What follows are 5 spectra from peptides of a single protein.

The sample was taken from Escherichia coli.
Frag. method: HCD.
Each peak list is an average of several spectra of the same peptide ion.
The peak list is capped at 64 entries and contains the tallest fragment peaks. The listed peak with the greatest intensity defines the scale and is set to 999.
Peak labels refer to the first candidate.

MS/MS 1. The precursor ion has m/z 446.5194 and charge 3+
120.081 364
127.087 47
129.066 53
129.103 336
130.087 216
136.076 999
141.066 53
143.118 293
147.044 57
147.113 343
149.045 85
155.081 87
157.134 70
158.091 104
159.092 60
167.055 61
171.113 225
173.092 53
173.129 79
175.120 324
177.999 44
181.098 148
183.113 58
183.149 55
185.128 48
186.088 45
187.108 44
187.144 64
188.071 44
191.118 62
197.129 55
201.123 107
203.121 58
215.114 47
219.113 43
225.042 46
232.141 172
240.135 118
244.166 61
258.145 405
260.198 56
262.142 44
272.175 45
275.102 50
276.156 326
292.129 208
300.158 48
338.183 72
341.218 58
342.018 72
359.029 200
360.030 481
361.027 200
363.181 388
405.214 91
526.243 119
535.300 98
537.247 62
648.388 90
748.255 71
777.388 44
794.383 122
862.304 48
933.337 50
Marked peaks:
| m/z | ion |
|---|---|
| 175.120 | y1 +R |
| 232.141 | y2 +G |
| 363.181 | y3 +M |
| 526.243 | y4 +Y |
| 748.255 | y5 +C[Cysteinyl] |
| 862.304 | y6 +N |
| 933.337 | y7 +A |
| 292.129 | b2 +YQ |
| 405.214 | b3 +L |
| 158.091 | y1-NH3 |
| 215.114 | y2-NH3 |
| 275.102 | b2-NH3 |
| 136.076 | immonium Y |
First choice: YQLANC[Cysteinyl]YMGR, probability 0.99

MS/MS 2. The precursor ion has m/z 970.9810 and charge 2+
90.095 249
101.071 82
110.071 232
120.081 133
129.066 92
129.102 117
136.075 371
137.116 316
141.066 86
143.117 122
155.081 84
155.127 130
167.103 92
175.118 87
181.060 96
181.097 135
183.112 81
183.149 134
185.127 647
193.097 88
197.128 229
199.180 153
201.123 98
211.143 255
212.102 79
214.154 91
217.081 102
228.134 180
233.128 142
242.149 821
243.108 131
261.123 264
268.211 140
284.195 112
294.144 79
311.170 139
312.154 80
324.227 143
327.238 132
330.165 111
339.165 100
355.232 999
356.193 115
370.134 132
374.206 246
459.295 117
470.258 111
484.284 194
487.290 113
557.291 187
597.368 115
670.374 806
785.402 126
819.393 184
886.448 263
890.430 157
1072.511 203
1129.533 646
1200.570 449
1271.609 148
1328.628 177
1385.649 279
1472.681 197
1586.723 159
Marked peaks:
| m/z | ion |
|---|---|
| 185.127 | y1 +R[Label:13C(6)15N(4)] |
| 284.195 | y2 +V |
| 470.258 | y4 +DA |
| 557.291 | y5 +S |
| 785.402 | y7 +DL |
| 886.448 | y8 +T |
| 1072.511 | y10 +GE |
| 1129.533 | y11 +G |
| 1200.570 | y12 +A |
| 1328.628 | y14 +GA |
| 1385.649 | y15 +G |
| 1472.681 | y16 +S |
| 129.066 | b2 +AG |
| 242.149 | b3 +L |
| 355.232 | b4 +I |
| 1586.723 | b18 |
| 101.071 | a2 |
| 214.154 | a3 |
| 327.238 | a4 |
| 183.112 | int LS-H2O |
| 201.123 | int LS |
| 217.081 | int TD |
| 228.134 | int IN |
| 312.154 | int TDL-H2O |
| 330.165 | int TDL |
First choice: AGLINSGGAAGGETDLSDAVR[Label:13C(6)15N(4)], probability 0.99

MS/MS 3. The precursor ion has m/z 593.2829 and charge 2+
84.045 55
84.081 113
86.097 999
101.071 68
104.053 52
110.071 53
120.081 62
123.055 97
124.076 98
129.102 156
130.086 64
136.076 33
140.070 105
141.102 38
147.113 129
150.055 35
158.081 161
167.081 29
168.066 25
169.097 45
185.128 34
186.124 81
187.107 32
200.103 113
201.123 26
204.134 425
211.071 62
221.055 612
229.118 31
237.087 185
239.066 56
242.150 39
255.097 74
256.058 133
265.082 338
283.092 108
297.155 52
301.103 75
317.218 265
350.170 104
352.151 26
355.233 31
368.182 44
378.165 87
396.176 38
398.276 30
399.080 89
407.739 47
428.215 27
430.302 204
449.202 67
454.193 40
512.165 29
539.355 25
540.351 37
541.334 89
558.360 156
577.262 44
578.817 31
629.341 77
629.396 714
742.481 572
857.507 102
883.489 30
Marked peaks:
| m/z | ion |
|---|---|
| 147.113 | y1 +K |
| 204.134 | y2 +G |
| 317.218 | y3 +L |
| 430.302 | y4 +L |
| 558.360 | y5 +Q |
| 629.396 | y6 +A |
| 742.481 | y7 +I |
| 857.507 | y8 +D |
| 129.102 | y1-H2O |
| 130.086 | y1-NH3 |
| 186.124 | y2-H2O |
| 187.107 | y2-NH3 |
| 541.334 | y5-NH3 |
| 185.128 | int IA |
| 200.103 | int AQ |
| 201.123 | int DI-CO |
| 229.118 | int DI |
| 242.150 | int QL |
| 355.233 | int QLL |
| 428.215 | int DIAQ |
| 84.045 | immonium Q-NH3 |
| 84.081 | immonium K-NH3 |
| 86.097 | immonium L/I |
| 101.071 | immonium Q |
| 104.053 | immonium M |
First choice: M[Oxidation]T[Phospho]DIAQLLGK, probability 0.99

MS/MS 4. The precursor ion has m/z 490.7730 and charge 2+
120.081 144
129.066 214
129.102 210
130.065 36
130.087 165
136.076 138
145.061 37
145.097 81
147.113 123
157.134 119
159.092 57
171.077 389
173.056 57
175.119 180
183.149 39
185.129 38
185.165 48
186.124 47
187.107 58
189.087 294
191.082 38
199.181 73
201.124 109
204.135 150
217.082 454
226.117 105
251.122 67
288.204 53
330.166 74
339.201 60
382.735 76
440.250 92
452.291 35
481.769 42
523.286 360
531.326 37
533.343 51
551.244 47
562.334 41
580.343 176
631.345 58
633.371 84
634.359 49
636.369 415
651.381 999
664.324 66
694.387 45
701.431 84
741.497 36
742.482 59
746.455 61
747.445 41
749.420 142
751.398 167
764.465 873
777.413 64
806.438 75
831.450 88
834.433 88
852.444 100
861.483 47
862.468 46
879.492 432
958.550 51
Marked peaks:
| m/z | ion |
|---|---|
| 226.117 | y2 +GK-[Cation:Na] |
| 339.201 | y3 +L |
| 580.343 | y5 +QL |
| 651.381 | y6 +A |
| 764.465 | y7 +I |
| 382.735 | y7^2 |
| 879.492 | y8 +D |
| 440.250 | y8^2 |
| 217.082 | b2 +TD |
| 330.166 | b3 +I |
| 634.359 | y6-NH3 |
| 747.445 | y7-NH3 |
| 861.483 | y8-H2O |
| 862.468 | y8-NH3 |
| 189.087 | a2 |
| 481.769 | parent-H2O^2 |
| 157.134 | int IA-CO |
| 185.129 | int IA |
First choice: TDIAQLLGK and a sodium ion in place of a proton (+21.982 Da), position not fixed by the fragments, probability 0.99

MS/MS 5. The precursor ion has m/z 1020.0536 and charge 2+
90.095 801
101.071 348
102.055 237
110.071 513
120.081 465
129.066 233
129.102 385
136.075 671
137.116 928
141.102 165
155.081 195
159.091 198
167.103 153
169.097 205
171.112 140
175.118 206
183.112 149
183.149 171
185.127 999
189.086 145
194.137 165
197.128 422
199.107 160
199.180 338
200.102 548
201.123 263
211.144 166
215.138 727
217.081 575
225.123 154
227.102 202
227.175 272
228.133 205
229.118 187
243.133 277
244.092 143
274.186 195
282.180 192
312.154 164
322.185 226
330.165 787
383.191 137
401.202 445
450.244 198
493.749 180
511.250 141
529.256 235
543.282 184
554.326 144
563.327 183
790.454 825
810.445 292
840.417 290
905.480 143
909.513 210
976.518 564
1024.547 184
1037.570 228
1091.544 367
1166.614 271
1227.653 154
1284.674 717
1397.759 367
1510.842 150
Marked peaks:
| m/z | ion |
|---|---|
| 185.127 | y1 +R[Label:13C(6)15N(4)] |
| 322.185 | y2 +H |
| 450.244 | y3 +Q |
| 563.327 | y4 +L |
| 790.454 | y6 +NL |
| 905.480 | y7 +D |
| 976.518 | y8 +A |
| 1091.544 | y9 +D |
| 1227.653 | y10 +K[Label:13C(6)15N(2)] |
| 1284.674 | y11 +G |
| 1397.759 | y12 +L |
| 1510.842 | y13 +L |
| 217.081 | b2 +TD |
| 330.165 | b3 +I |
| 401.202 | b4 +A |
| 529.256 | b5 +Q |
| 312.154 | b3-H2O |
| 383.191 | b4-H2O |
| 511.250 | b5-H2O |
| 189.086 | a2 |
| 101.071 | immonium Q |
| 110.071 | immonium H |
First choice: TDIAQLLGK[Label:13C(6)15N(2)]DADNLLQHR[Label:13C(6)15N(4)], probability 0.99

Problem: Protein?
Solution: Fructose-bisphosphate aldolase class 1 (fbaB, P0A991).

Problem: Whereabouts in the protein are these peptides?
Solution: MTDIAQLLGK (1-10), TDIAQLLGK (2-10), TDIAQLLGKDADNLLQHR (2-19), YQLANCYMGR (274-283), AGLINSGGAAGGETDLSDAVR (284-304).

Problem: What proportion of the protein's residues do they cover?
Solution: They account for 50 of the protein's 350 residues (14%).